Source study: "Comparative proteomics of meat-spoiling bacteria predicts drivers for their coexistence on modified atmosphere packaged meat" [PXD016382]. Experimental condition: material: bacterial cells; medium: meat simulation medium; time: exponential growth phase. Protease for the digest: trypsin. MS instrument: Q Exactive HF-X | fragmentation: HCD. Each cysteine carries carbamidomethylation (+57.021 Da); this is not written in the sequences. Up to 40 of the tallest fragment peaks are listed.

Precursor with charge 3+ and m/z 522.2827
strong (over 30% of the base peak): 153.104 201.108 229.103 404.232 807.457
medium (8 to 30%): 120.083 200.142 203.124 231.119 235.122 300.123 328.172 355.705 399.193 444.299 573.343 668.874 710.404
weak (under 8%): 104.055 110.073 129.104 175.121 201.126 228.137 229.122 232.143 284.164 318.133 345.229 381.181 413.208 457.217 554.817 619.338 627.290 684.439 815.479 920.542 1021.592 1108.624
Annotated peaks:
175.12 → y1 +R
232.14 → y2 +G
345.23 → y3 +I
444.30 → y4 +V
573.34 → y5 +E
710.40 → y6 +H
355.71 → y6 2+
807.46 → y7 +P
404.23 → y7 2+
920.54 → y8 +I
1021.59 → y9 +T
1108.62 → y10 +S
554.82 → y10 2+
619.34 → y11 2+ +E
668.87 → y12 2+ +V
229.10 → b2 +PM
328.17 → b3 +V
457.22 → b4 +E
627.29 → b6-H2O
201.11 → a2
201.13 → internal-VE-CO
203.12 → internal-MV-CO
229.12 → internal-VE
231.12 → internal-MV
235.12 → internal-PH
300.12 → internal-EST-H2O
318.13 → internal-EST
104.06 → imm. M
110.07 → imm. H
Potential peptides:
#1 PMVESTIPHEVIGR: firm, 99%
Chemical formula: C68H113N19O21S | Calculated monoisotopic mass: 1563.8079 Da | Matched intensity: 79% | Bonds covered: 12 of 13 | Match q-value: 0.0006 | Protein: Small ribosomal subunit protein uS5 (rpsE, A0AAW9JV27) | Location: 75-88 | Taxon: Carnobacterium maltaromaticum | Measured neutral mass: 1563.826 Da | Peptide ends: one end was not made by the enzyme